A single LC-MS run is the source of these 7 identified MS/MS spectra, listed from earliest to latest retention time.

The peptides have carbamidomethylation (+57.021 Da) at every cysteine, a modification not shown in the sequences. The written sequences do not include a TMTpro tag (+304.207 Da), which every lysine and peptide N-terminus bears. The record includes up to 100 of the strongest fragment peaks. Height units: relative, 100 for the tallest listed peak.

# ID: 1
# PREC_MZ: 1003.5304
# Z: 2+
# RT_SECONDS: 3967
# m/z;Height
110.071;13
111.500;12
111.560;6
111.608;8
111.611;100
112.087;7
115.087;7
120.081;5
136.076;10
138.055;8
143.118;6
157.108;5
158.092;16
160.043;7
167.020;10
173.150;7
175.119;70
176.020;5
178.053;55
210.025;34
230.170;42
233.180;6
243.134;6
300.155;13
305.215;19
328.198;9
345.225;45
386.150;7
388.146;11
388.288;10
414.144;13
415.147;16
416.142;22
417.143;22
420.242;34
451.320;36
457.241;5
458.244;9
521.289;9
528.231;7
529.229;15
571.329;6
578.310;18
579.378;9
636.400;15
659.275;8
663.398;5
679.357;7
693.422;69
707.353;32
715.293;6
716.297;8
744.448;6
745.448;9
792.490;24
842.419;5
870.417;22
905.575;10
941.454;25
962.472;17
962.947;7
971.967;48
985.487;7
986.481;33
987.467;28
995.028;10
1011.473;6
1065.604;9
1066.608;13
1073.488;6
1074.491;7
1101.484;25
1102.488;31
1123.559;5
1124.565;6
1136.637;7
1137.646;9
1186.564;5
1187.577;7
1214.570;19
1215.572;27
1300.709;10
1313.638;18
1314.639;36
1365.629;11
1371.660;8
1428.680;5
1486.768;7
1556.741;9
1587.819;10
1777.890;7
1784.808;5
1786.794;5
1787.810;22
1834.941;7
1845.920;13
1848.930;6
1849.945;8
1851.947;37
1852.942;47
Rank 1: DTGEYACLVGGQK, probability 0.99
Peak annotations: y4+ 693.42; y1+ 451.32; b1+ 420.24; b4+ 707.35; b7+ 13C 1102.49; b8+ 13C 1215.57; b7+ 1101.48; b6+ 941.45; y5+ 792.49; b5+ 870.42; b8+ 1214.57; whole tag 305.22; b3+ 578.31; b9+ 1313.64; y3+ 636.40; y6+ 905.58; imm Y 136.08; y8+ 13C 1137.65; y2+ 579.38; y7+ 1065.60; b2+ 521.29; a7+ 13C 1074.49; y8+ 1136.64; a4+ 679.36; a7+ 1073.49; a5+ 842.42

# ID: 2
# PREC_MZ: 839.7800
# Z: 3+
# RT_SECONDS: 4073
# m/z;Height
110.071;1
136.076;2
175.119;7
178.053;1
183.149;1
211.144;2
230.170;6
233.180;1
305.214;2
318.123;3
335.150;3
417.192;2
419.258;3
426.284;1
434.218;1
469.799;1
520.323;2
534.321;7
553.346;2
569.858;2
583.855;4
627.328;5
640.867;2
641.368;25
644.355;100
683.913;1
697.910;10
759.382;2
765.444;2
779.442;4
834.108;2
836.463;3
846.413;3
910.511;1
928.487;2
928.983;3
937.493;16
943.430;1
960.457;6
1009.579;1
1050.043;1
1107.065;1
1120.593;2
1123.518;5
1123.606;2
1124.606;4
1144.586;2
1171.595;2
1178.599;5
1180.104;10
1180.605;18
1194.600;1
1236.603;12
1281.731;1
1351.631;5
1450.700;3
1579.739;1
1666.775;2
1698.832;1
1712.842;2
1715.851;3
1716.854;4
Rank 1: NKSEVDLYNSDPLVCR, probability 0.99
Peak annotations: y5+ 644.36; b6++ 641.37; b11++ 937.49; y10+ 1236.60; b7++ 697.91; b4++ 534.32; y1+ 175.12; y8+ 960.46; y5-NH3+ 627.33; y9+ 1123.52; y11+ 1351.63; b8++ 779.44; b5++ 583.86; y7+ 846.41; b9++ 836.46; y2-NH3+ 318.12; y12+ 1450.70; y2+ 335.15; b1+ 419.26; b11-NH3++ 928.98; p-NH3+++ 834.11; y14+ 1666.78; imm Y 136.08; whole tag 305.21; int PL 211.14; y6+ 759.38; b11-H2O++ 928.49; y3-NH3+ 417.19; y3+ 434.22; y13+ 1579.74; b2++ 426.28; int PL-CO 183.15; b6+ 1281.73; b3++ 469.80; y15++ 1050.04; y8-NH3+ 943.43

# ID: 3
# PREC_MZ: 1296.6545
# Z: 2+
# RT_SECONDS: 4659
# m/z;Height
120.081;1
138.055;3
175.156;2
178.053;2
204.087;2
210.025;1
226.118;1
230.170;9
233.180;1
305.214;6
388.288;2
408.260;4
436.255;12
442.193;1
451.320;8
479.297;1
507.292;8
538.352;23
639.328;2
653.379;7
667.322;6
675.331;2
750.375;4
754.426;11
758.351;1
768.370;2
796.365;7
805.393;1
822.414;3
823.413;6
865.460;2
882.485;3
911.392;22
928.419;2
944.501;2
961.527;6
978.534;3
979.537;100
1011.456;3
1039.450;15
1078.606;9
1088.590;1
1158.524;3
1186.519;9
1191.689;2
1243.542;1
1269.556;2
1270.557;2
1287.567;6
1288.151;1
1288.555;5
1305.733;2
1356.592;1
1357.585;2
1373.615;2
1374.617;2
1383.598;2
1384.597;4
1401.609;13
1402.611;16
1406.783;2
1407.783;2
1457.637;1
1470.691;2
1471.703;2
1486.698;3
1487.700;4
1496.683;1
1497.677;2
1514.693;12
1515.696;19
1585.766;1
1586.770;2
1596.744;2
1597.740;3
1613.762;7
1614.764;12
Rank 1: MACEDQFTNLVPQTDSK, probability 0.99
Peak annotations: y6+ 979.54; y2+ 538.35; b5+ 911.39; b10+ 13C 1515.70; b9+ 13C 1402.61; b6+ 1039.45; b9+ 1401.61; b1+ 436.26; b10+ 1514.69; b11+ 13C 1614.76; y4+ 754.43; b7+ 1186.52; y7+ 1078.61; y1+ 451.32; b2+ 507.29; b4+ 796.37; y3+ 653.38; b11+ 1613.76; whole tag 305.21; b3+ 667.32; y6-H2O+ 961.53; b8+ 1287.57; a10+ 13C 1487.70; a1+ 408.26; a7+ 1158.52; y5+ 882.49; a6+ 1011.46; a10+ 1486.70; b11-NH3+ 13C 1597.74; a9+ 13C 1374.62; b10-NH3+ 1497.68; b11-NH3+ 1596.74; b8-H2O+ 13C 1270.56; a3+ 639.33; a9+ 1373.62; b9-H2O+ 1383.60; y5-NH3+ 865.46; b8-H2O+ 1269.56; y9+ 1305.73; y8+ 1191.69; a4+ 768.37; a11+ 13C 1586.77; y10+ 13C 1407.78; y10+ 1406.78; imm F 120.08; int PQ 226.12; b10-H2O+ 1496.68; a11+ 1585.77; int PQTD 442.19; a2+ 479.30

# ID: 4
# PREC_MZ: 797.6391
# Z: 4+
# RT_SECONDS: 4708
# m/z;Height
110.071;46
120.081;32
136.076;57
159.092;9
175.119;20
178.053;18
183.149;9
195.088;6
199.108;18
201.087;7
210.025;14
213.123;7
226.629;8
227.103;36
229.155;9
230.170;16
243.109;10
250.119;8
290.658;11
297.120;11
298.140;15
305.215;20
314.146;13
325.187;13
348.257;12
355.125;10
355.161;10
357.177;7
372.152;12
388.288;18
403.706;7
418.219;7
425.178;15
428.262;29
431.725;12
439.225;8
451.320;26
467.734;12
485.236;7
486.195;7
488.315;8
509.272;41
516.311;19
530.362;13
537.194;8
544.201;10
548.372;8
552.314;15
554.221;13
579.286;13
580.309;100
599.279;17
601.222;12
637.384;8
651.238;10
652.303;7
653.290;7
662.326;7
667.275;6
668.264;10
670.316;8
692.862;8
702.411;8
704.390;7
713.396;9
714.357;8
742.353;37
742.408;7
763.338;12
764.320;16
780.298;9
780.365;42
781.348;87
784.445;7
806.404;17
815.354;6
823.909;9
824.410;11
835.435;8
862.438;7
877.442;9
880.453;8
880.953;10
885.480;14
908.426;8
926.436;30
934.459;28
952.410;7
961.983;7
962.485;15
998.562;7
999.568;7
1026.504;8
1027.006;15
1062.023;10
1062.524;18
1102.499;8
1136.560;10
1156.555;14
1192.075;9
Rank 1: M(ox)GAPEAGMAEYLFDKHTLGHGDES, probability 0.99
Peak annotations: b3+ 580.31; imm Y 136.08; imm H 110.07; b2+ 509.27; imm F 120.08; b7+ 934.46; whole tag 305.22; b3-CH4SO+ 516.31; y16++ 13C 1062.52; b5+ 806.40; a3+ 552.31; int APE 298.14; y15++ 13C 1027.01; y6+ 601.22; y12++ 13C 824.41; y13++ 13C 880.95; y16++ 1062.02; int GAPE 355.16; y5+ 544.20; b6+ 877.44; y12++ 823.91; y10++ 692.86; y15++ 1026.50; y13++ 880.45; y9+ 952.41; b5-CH4SO+ 742.41; y14++ 961.98; y8+ 815.35

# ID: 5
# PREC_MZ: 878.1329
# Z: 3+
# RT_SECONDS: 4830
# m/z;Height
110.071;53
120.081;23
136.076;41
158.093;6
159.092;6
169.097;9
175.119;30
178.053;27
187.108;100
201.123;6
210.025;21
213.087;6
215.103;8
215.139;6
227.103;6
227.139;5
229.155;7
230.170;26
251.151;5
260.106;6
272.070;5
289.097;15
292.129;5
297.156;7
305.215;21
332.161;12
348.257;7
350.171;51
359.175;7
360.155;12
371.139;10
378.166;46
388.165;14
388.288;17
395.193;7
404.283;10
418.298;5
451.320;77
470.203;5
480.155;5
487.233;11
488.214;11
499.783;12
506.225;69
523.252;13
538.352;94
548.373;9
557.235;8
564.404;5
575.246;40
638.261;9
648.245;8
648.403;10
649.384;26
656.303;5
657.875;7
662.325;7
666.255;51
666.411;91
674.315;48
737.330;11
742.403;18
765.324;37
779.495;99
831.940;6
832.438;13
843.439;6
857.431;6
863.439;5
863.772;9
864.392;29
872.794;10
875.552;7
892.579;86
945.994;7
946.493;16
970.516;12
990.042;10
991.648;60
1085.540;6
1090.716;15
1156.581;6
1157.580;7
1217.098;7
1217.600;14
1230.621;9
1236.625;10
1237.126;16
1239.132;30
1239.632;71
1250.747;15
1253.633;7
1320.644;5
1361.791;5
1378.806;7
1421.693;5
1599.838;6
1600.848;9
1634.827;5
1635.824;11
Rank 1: VPRPEDTLTYADLDMVHLSR, probability 0.90
Peak annotations: imm H 110.07; imm Y 136.08; y1+ 175.12; whole tag 305.22; y6+ 742.40; y8+ 970.52; b6++ 499.78; b1+ 404.28; b14++ 945.99; y10+ 13C 1157.58; y10+ 1156.58; b12++ 831.94; y7+ 857.43; y1-NH3+ 158.09; y9+ 1085.54; y14+ 1634.83

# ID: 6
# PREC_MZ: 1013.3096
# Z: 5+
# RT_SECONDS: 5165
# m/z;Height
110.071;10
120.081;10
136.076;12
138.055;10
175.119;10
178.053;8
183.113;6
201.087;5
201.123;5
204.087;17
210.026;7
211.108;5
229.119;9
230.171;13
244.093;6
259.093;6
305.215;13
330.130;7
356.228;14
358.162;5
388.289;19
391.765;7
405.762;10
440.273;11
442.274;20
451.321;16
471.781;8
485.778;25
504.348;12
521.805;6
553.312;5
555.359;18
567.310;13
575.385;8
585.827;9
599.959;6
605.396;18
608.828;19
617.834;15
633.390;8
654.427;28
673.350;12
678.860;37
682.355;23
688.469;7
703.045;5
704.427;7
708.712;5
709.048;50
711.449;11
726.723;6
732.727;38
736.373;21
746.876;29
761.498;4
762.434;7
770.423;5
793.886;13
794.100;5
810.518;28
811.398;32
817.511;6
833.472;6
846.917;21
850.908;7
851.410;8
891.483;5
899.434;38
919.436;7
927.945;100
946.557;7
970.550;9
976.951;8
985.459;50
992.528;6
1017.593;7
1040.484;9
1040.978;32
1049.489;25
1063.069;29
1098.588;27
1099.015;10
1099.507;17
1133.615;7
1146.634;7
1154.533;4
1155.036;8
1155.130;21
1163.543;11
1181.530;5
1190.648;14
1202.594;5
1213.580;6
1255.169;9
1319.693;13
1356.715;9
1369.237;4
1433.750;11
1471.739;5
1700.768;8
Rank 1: HLVGVCYTEEEAKALAEEVEVQDGPNDDGEMFMRPGK, probability 0.99
Peak annotations: y14++ 927.95; b13+++ 709.05; y15++ 985.46; y13++ 899.43; b14+++ 732.73; y9++ 678.86; b11++ 811.40; y16-NH3++ 1040.98; b10++ 746.88; b13++ 1063.07; b5+ 810.52; b3+ 654.43; b14++ 1098.59; y16++ 1049.49; b6++ 485.78; b9++ 682.36; y10++ 736.37; b15++ 1155.13; b12++ 846.92; b1+ 442.27; b8-H2O++ 608.83; y3+ 605.40; b2+ 555.36; y17++ 13C 1099.51; y1+ 451.32; b8++ 617.83; b16++ 1190.65; b4++ 356.23; b18++ 1319.69; b7++ 567.31; y11++ 793.89; whole tag 305.22; int AK 504.35; b9-H2O++ 673.35; imm Y 136.08; b4+ 711.45; y18++ 1163.54; b20++ 1433.75; imm H 110.07; b5++ 405.76; y17++ 1099.02; imm F 120.08; b17++ 1255.17; b6+ 970.55; y16-H2O++ 1040.48; int EV 229.12; y9+ 1356.72; y7++ 585.83; int EAK 633.39; y18-NH3++ 1155.04; y15-NH3++ 976.95; y12++ 13C 851.41; int AKA 575.39; int EAKA 704.43; y14-NH3++ 919.44; int EEA 330.13; b7+ 1133.62; int EEAK 762.43; y12++ 850.91; int AKAL 688.47; int EE 259.09; int QD 244.09; y13+++ 599.96; int EV-CO 201.12; int EEV 358.16; b16+++ 794.10; int EA 201.09; b15+++ 770.42; y10+ 1471.74; int EV-H2O 211.11; y4+ 761.50; y18-H2O++ 1154.53

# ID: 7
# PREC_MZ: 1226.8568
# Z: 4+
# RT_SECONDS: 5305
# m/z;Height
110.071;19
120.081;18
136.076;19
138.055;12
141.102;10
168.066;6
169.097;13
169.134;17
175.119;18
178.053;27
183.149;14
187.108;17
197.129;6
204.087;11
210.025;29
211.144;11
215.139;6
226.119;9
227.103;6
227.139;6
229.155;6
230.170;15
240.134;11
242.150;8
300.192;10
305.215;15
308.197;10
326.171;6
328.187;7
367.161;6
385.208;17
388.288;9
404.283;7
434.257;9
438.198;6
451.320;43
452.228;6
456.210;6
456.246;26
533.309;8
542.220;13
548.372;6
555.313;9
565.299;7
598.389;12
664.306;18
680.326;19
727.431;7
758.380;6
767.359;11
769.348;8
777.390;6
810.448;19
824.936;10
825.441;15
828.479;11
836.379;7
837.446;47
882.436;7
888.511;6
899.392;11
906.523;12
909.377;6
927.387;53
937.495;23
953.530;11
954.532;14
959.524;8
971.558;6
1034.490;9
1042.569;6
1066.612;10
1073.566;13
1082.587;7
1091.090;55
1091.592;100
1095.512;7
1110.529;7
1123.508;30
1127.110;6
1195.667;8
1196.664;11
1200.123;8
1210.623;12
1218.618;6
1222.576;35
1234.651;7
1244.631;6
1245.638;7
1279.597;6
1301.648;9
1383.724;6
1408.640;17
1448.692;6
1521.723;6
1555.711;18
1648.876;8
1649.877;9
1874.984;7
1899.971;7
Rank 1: EMDSCPVVGEFPSQNDINLSEAPPLPQPEVIHNMTEFK, probability 0.99
Peak annotations: y16++ 13C 1091.59; y16++ 1091.09; b5+ 927.39; y1+ 451.32; b8+ 1222.58; b7+ 1123.51; int DINL 456.25; y13++ 937.50; imm H 110.07; b3+ 680.33; imm F 120.08; b11+ 1555.71; int VVGE 385.21; b10+ 1408.64; whole tag 305.22; y11++ 13C 825.44; y6+ 1073.57; int PSQND 542.22; y7+ 1210.62; y2+ 598.39; b4+ 767.36; a5+ 899.39; y4+ 828.48; y11++ 824.94; int PPL 308.20; y11+ 13C 1649.88; b1+ 434.26; int PPLPQ 533.31; y11+ 1648.88; y5+ 959.52; a7+ 1095.51; b2+ 565.30; y19++ 1234.65; y16-NH3++ 1082.59; y3+ 727.43; int PEV 326.17; b9+ 1279.60; b5-H2O+ 909.38; y15++ 1042.57

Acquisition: Species listed for the study: Acyrthosiphon pisum and Mus musculus. The study introduces SDC-ACE, an enrichment method for S-palmitoylated peptides based on their co-precipitation with sodium deoxycholate under acidic conditions. It is applied to mouse brain, to six mouse tissues compared by TMTpro labelling, and to brains of diabetic db/db mice versus wild type. Carbonate membrane enrichment, NEM blocking of free cysteines, Lys-C/trypsin digestion, TMTpro labelling, SDC acid precipitation, DTT de-palmitoylation and iodoacetamide alkylation, high-pH RP fractionation into 20 fractions; nanoLC C18, Orbitrap Exploris 480, HCD. Conditions of this sample: material: tissue membrane protein fraction (pooled TMT mix of six tissues); tmt channels: kidney, heart, brain, liver, brown adipose tissue, white adipose tissue (2 replicates each), tissue mixture; extract: SDC-ACE enriched de-palmitoylated peptides; method: TMTpro labelling, high pH RP fractionation, Orbitrap Exploris 480, HCD; fraction: high pH fraction 04. Digestion was done with trypsin. Acquired with HCD fragmentation.